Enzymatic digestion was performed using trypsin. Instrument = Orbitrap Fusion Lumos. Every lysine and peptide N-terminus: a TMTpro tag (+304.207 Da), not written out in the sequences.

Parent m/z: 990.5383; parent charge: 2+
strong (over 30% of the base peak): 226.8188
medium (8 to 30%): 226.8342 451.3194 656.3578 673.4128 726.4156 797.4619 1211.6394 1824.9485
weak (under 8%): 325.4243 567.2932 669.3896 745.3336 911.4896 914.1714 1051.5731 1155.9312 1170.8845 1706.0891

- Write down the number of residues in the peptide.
  It has 13 residues.

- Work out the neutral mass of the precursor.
  A neutral mass of 1979.062 Da follows from (m/z − 1.00728) × 2.

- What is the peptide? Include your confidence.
  TSYINSVNAGSMK (confidence 0.99)

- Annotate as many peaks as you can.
  451.32  y1
669.39  y3
726.42  y4
797.46  y5
911.49  y6
1211.64  y9
656.36  b3
1051.57  b7-H2O

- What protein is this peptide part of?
  Uncharacterized protein (Bd0462, Q6MQK4), residues 226 to 238.

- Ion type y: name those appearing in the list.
  y1, y3, y4, y5, y6 and y9.